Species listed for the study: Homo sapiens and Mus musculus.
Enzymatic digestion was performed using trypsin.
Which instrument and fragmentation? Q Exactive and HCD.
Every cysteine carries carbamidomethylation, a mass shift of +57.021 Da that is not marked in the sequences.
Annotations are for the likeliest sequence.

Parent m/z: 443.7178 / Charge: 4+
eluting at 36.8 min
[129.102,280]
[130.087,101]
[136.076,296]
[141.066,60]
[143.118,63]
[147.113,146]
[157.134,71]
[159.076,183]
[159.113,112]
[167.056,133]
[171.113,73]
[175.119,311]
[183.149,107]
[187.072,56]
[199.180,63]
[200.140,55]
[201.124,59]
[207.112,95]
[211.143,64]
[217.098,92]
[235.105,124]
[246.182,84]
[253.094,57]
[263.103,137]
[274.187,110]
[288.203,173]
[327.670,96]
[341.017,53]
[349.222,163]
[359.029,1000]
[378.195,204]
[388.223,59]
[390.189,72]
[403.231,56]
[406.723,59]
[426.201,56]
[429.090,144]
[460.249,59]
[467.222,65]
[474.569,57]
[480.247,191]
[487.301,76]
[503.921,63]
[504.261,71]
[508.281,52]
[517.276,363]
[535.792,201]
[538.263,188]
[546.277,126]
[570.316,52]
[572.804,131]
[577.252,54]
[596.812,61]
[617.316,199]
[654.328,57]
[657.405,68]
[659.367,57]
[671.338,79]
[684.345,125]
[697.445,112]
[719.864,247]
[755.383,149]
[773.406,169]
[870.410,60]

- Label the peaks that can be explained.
  175.119 (y1), 274.187 (y2), 403.231 (y3), 517.276 (y4), 654.328 (y5), 327.670 (y5++), 755.383 (y6), 378.195 (y6++), 870.410 (y7), 671.338 (y11++), 719.864 (y12++), 480.247 (y12+++), 503.921 (y13+++), 263.103 (b2), 235.105 (a2), 684.345 (internal-PFRPAD)

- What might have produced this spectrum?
  FDAPFRPADTHNEVR, confident, 99%

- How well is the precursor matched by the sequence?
  -1.0 ppm, based on a calculated m/z of 443.7182.

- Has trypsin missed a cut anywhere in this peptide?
  None present.

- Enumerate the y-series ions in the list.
  y1, y2, y3, y4, y5, y6, y7, y11, y12 and y13.

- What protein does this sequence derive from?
  Metabotropic glutamate receptor 2 (GRM2, Q14416, Homo sapiens), residues 428 to 442.